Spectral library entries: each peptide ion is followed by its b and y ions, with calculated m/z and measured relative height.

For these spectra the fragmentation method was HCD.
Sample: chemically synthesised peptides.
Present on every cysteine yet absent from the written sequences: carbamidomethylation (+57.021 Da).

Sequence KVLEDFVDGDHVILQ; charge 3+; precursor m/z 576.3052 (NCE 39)
1) 147.076 | 1.00 "y1"
2) 228.171 | 0.06 "b2"
3) 260.160 | 0.16 "y2"
4) 341.255 | 0.04 "b3"
5) 470.297 | 0.05 "b4"
6) 585.324 | 0.15 "b5"
7) 628.301 | 0.50 "b11^2"
8) 629.309 | 0.04 "y11^2"
9) 677.836 | 0.07 "b12^2"
10) 724.399 | 0.02 "y6"
11) 732.393 | 0.11 "b6"
12) 734.378 | 0.03 "b13^2"
13) 750.372 | 0.03 "y13^2"
14) 831.461 | 0.05 "b7"
15) 946.488 | 0.05 "b8"
16) 1003.509 | 0.02 "b9"
17) 1118.536 | 0.31 "b10"
18) 1255.595 | 0.03 "b11"

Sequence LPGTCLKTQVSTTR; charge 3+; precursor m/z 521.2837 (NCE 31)
1) 175.119 | 0.08 "y1"
2) 211.144 | 0.10 "b2"
3) 232.627 | 0.01 "y4^2"
4) 268.166 | 0.01 "b3"
5) 276.167 | 0.02 "y2"
6) 346.190 | 0.01 "y6^2"
7) 369.213 | 0.01 "b4"
8) 377.214 | 0.08 "y3"
9) 396.714 | 0.04 "y7^2"
10) 436.239 | 0.01 "b8^2"
11) 460.762 | 0.07 "y8^2"
12) 464.246 | 0.43 "y4"
13) 500.268 | 0.01 "b9^2"
14) 517.304 | 0.06 "y9^2"
15) 529.244 | 0.10 "b5"
16) 549.802 | 0.01 "b10^2"
17) 563.315 | 0.31 "y5"
18) 593.318 | 0.01 "b11^2"
19) 597.319 | 0.23 "y10^2"
20) 642.328 | 0.02 "b6"
21) 643.842 | 0.01 "b12^2"
22) 647.843 | 0.21 "y11^2"
23) 676.354 | 1.00 "y12^2"
24) 691.373 | 0.14 "y6"
25) 724.880 | 0.88 "y13^2"
26) 770.423 | 0.02 "b7"
27) 792.421 | 0.25 "y7"
28) 920.516 | 0.09 "y8"
29) 999.529 | 0.01 "b9"
30) 1033.600 | 0.04 "y9"
31) 1193.631 | 0.01 "y10"

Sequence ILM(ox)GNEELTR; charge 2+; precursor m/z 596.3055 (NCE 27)
1) 175.119 | 0.07 "y1"
2) 227.175 | 0.42 "b2"
3) 276.167 | 0.12 "y2"
4) 374.211 | 0.23 "b3"
5) 389.251 | 0.09 "y3"
6) 431.232 | 0.02 "b4"
7) 483.221 | 0.71 "y8^2"
8) 518.293 | 0.13 "y4"
9) 539.763 | 0.69 "y9^2"
10) 545.275 | 0.02 "b5"
11) 647.336 | 0.12 "y5"
12) 674.318 | 0.01 "b6"
13) 761.379 | 0.11 "y6"
14) 803.360 | 0.02 "b7"
15) 818.400 | 0.98 "y7"
16) 916.444 | 0.01 "b8"
17) 965.436 | 1.00 "y8"
18) 1017.492 | 0.01 "b9"
19) 1078.520 | 0.09 "y9"

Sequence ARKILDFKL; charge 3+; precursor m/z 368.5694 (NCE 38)
1) 132.102 | 0.18 "y1"
2) 178.624 | 0.01 "b3^2"
3) 228.146 | 0.36 "b2"
4) 235.166 | 0.09 "b4^2"
5) 260.197 | 0.36 "y2"
6) 291.708 | 0.02 "b5^2"
7) 349.221 | 0.04 "b6^2"
8) 356.240 | 1.00 "b3"
9) 407.265 | 0.09 "y3"
10) 422.756 | 0.01 "b7^2"
11) 469.325 | 0.19 "b4"
12) 522.292 | 0.05 "y4"
13) 582.409 | 0.08 "b5"
14) 635.376 | 0.01 "y5"
15) 697.436 | 0.36 "b6"
16) 844.504 | 0.02 "b7"

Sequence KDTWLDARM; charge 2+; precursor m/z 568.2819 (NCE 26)
1) 150.058 | 0.03 "y1"
2) 244.129 | 0.21 "b2"
3) 306.159 | 0.02 "y2"
4) 345.177 | 0.10 "b3"
5) 377.197 | 1.00 "y3"
6) 396.197 | 0.01 "y6^2"
7) 446.721 | 0.02 "y7^2"
8) 492.223 | 0.24 "y4"
9) 493.756 | 0.14 "b8^2"
10) 531.256 | 0.08 "b4"
11) 605.308 | 0.34 "y5"
12) 644.340 | 0.07 "b5"
13) 759.367 | 0.67 "b6"
14) 791.387 | 0.30 "y6"
15) 830.404 | 0.02 "b7"
16) 892.435 | 0.57 "y7"
17) 1007.461 | 0.78 "y8"

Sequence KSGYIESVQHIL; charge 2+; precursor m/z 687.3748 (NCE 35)
1) 132.102 | 0.05 "y1"
2) 216.134 | 0.10 "b2"
3) 245.186 | 0.15 "y2"
4) 273.156 | 0.03 "b3"
5) 382.245 | 0.34 "y3"
6) 436.219 | 0.08 "b4"
7) 510.303 | 0.07 "y4"
8) 549.303 | 0.15 "b5"
9) 565.285 | 0.56 "b10^2"
10) 621.828 | 0.04 "b11^2"
11) 678.346 | 0.15 "b6"
12) 696.404 | 0.05 "y6"
13) 765.378 | 0.19 "b7"
14) 825.446 | 0.07 "y7"
15) 864.446 | 0.39 "b8"
16) 992.505 | 1.00 "b9"
17) 1129.564 | 0.17 "b10"
18) 1158.615 | 0.04 "y10"
19) 1245.647 | 0.04 "y11"

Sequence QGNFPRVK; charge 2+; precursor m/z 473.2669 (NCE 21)
1) 147.113 | 0.52 "y1"
2) 186.087 | 0.18 "b2"
3) 300.130 | 0.14 "b3"
4) 380.727 | 0.12 "y6^2"
5) 400.214 | 0.19 "b7^2"
6) 409.238 | 0.16 "y7^2"
7) 447.199 | 0.18 "b4"
8) 499.335 | 1.00 "y4"
9) 646.404 | 0.19 "y5"
10) 760.446 | 0.20 "y6"
11) 817.468 | 0.26 "y7"

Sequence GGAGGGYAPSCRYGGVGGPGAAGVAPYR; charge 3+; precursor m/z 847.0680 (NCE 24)
1) 175.119 | 0.02 "y1"
2) 186.087 | 0.02 "b3"
3) 243.109 | 0.03 "b4"
4) 300.130 | 0.04 "b5"
5) 357.152 | 0.05 "b6"
6) 435.235 | 0.04 "y3"
7) 479.759 | 0.13 "y10^2"
8) 506.272 | 0.06 "y4"
9) 508.270 | 0.04 "y11^2"
10) 520.215 | 0.08 "b7"
11) 536.780 | 0.02 "y12^2"
12) 546.238 | 0.03 "b12^2"
13) 586.315 | 0.01 "y13^2"
14) 591.252 | 0.16 "b8"
15) 614.825 | 0.01 "y14^2"
16) 643.336 | 0.01 "y15^2"
17) 662.362 | 0.10 "y6"
18) 684.791 | 0.01 "b15^2"
19) 688.305 | 0.01 "b9"
20) 733.399 | 0.11 "y7"
21) 762.836 | 0.03 "b17^2"
22) 791.347 | 0.04 "b18^2"
23) 802.918 | 0.02 "y17^2"
24) 804.436 | 0.03 "y8"
25) 839.873 | 0.01 "b19^2"
26) 861.458 | 0.03 "y9"
27) 868.384 | 0.02 "b20^2"
28) 882.934 | 0.03 "y18^2"
29) 903.902 | 0.05 "b21^2"
30) 926.450 | 0.04 "y19^2"
31) 939.421 | 0.03 "b22^2"
32) 958.510 | 0.09 "y10"
33) 974.976 | 1.00 "y20^2"
34) 1010.495 | 0.45 "y21^2"
35) 1015.532 | 0.04 "y11"
36) 1072.553 | 0.10 "y12"
37) 1092.026 | 0.12 "y22^2"
38) 1120.537 | 0.10 "y23^2"
39) 1149.048 | 0.05 "y24^2"
40) 1177.558 | 0.05 "y25^2"
41) 1285.665 | 0.01 "y15"
42) 1467.643 | 0.02 "b16"
43) 1524.665 | 0.01 "b17"
44) 1581.686 | 0.01 "b18"

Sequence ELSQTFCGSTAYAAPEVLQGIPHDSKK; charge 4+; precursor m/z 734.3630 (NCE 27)
1) 147.113 | 0.15 "y1"
2) 243.134 | 0.13 "b2"
3) 356.193 | 0.04 "y6^2"
4) 362.240 | 0.07 "y3"
5) 458.225 | 0.04 "b4"
6) 477.267 | 0.04 "y4"
7) 483.268 | 0.13 "y13^3"
8) 506.947 | 0.05 "y14^3"
9) 559.272 | 0.04 "b5"
10) 611.351 | 0.03 "y11^2"
11) 642.342 | 0.04 "y18^3"
12) 690.360 | 0.03 "y20^3"
13) 706.341 | 0.10 "b6"
14) 711.378 | 0.56 "y6"
15) 724.399 | 1.00 "y13^2"
16) 759.917 | 0.43 "y14^2"
17) 795.436 | 0.50 "y15^2"
18) 876.968 | 0.45 "y16^2"
19) 881.484 | 0.15 "y8"
20) 912.486 | 0.26 "y17^2"
21) 963.010 | 0.12 "y18^2"
22) 1009.543 | 0.09 "y9"
23) 1035.037 | 0.07 "y20^2"
24) 1111.472 | 0.03 "b10"
25) 1115.052 | 0.07 "y21^2"
26) 1122.627 | 0.12 "y10"
27) 1182.510 | 0.10 "b11"
28) 1188.586 | 0.05 "y22^2"
29) 1447.790 | 0.08 "y13"

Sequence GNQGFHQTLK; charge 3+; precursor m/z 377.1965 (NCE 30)
1) 147.113 | 1.00 "y1"
2) 172.072 | 0.31 "b2"
3) 260.197 | 0.26 "y2"
4) 313.685 | 0.63 "y5^2"
5) 361.245 | 0.19 "y3"
6) 387.219 | 0.31 "y6^2"
7) 415.730 | 0.38 "y7^2"
8) 489.303 | 0.32 "y4"
9) 626.362 | 0.44 "y5"
10) 773.430 | 0.04 "y6"
11) 830.452 | 0.03 "y7"

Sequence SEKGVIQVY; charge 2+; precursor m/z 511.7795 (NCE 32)
1) 182.081 | 1.00 "y1"
2) 217.082 | 0.07 "b2"
3) 281.150 | 0.38 "y2"
4) 307.679 | 0.05 "b6^2"
5) 345.177 | 0.04 "b3"
6) 371.708 | 0.18 "b7^2"
7) 402.198 | 0.07 "b4"
8) 409.208 | 0.03 "y3"
9) 421.243 | 0.02 "b8^2"
10) 501.267 | 0.52 "b5"
11) 614.351 | 0.65 "b6"
12) 742.409 | 0.73 "b7"
13) 806.477 | 0.07 "y7"
14) 841.478 | 0.18 "b8"

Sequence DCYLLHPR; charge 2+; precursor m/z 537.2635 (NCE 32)
1) 175.119 | 0.29 "y1"
2) 261.661 | 0.03 "y4^2"
3) 272.172 | 0.85 "y2"
4) 276.065 | 0.86 "b2"
5) 318.203 | 0.04 "y5^2"
6) 399.735 | 0.10 "y6^2"
7) 409.231 | 0.72 "y3"
8) 439.128 | 0.54 "b3"
9) 479.750 | 0.14 "y7^2"
10) 522.315 | 0.92 "y4"
11) 552.212 | 0.21 "b4"
12) 635.399 | 0.85 "y5"
13) 665.296 | 0.04 "b5"
14) 798.462 | 1.00 "y6"
15) 802.355 | 0.07 "b6"

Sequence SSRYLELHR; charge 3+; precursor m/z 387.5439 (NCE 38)
1) 156.593 | 0.22 "y2^2"
2) 166.090 | 0.02 "b3^2"
3) 175.071 | 0.06 "b2"
4) 175.119 | 1.00 "y1"
5) 213.135 | 0.05 "y3^2"
6) 247.622 | 0.01 "b4^2"
7) 312.178 | 0.79 "y2"
8) 331.172 | 1.00 "b3"
9) 425.262 | 0.60 "y3"
10) 493.780 | 0.03 "y7^2"
11) 494.236 | 0.43 "b4"
12) 537.296 | 0.20 "y8^2"
13) 554.305 | 0.36 "y4"
14) 607.320 | 0.24 "b5"
15) 667.389 | 0.08 "y5"
16) 736.362 | 0.22 "b6"
17) 830.452 | 0.05 "y6"
18) 849.446 | 0.01 "b7"